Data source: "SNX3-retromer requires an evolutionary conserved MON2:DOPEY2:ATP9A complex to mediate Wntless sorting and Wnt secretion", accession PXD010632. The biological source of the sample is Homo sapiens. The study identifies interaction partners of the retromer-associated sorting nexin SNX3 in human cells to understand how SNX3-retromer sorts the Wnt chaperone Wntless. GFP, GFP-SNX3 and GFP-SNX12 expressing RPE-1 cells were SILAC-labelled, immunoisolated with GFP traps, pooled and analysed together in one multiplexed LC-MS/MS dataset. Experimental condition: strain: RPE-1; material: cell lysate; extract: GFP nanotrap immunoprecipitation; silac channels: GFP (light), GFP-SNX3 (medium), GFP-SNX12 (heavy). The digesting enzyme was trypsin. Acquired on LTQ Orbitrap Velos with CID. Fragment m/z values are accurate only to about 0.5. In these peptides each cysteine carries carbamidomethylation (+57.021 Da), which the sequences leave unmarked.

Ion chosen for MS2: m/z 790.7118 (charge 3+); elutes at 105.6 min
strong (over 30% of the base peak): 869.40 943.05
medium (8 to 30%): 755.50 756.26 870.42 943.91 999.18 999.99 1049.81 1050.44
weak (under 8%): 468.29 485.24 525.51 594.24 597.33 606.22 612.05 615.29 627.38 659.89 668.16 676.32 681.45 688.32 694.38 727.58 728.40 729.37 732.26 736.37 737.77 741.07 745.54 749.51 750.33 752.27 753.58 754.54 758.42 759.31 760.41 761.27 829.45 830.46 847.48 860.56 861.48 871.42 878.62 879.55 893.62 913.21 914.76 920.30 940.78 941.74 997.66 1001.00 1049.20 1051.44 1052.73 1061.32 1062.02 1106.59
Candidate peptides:
- ASLTLFCPEEGDWK(+8)NSNLDR(+10) (99%)
Theoretical neutral mass: 2369.1077 Da | Mass error: +2.5 ppm | Taxon: Homo sapiens | Observed mass: 2369.114 Da | Order not shown by the fragments: A1-L3, C7-K14, N15-R20
Fragment assignments: 728.40 [y6], 729.37 [y6 isotope], 869.40 [y14 2+], 943.05 [y15 2+], 999.18 [y16 2+], 1049.81 [y17 2+]